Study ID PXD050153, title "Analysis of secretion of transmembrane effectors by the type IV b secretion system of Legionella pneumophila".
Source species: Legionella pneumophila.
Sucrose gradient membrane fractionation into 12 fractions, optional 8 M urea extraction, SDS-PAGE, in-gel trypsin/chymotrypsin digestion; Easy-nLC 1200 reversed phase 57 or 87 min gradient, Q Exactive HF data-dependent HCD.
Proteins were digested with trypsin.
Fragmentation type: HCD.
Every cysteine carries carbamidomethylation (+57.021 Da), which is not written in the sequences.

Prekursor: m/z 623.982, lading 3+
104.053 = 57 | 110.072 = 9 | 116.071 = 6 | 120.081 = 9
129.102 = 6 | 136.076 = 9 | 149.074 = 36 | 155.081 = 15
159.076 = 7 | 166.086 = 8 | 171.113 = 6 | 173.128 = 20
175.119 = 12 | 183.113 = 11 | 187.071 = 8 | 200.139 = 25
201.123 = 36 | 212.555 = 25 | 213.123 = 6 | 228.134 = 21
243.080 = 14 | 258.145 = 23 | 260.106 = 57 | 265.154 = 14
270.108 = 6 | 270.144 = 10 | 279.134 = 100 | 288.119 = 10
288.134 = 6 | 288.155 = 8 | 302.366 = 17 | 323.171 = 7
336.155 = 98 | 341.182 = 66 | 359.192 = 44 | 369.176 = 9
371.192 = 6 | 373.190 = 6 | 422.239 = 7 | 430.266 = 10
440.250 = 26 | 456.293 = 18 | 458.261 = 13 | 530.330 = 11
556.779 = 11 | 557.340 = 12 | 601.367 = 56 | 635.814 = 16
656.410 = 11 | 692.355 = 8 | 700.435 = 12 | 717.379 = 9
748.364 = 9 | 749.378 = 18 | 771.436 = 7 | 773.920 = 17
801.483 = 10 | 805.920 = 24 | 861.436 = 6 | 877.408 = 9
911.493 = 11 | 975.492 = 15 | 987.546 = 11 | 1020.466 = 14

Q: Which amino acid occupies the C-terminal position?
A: It is arginine (R).

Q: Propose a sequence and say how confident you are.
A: MQINITGHGM[+15.9949]DVTPALR (prob. 99%)

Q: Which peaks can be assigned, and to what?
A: imm. M = 104.053; imm. H = 110.072; y1 = 175.119; b2-17 = 243.080; b2 = 260.106; internal-TPA = 270.144; b3 = 373.190; y4 = 456.293; y10^2 = 556.779; y5 = 557.340; y12^2 = 635.814; y6 = 656.410; y13^2 = 692.355; y14-64^2 = 717.379; y14^2 = 749.378; y7 = 771.436; y15-64^2 = 773.920; y15^2 = 805.920; y16-17^2 = 861.436; y9-64 = 911.493; y9 = 975.492

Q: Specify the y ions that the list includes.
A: y1, y4, y5, y6, y7, y9, y10, y12, y13, y14 and y15.

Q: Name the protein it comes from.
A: Ribosome hibernation promoting factor (hpf, A0A129A307), residues 1 to 17; it is shared, with other genes numbering 1.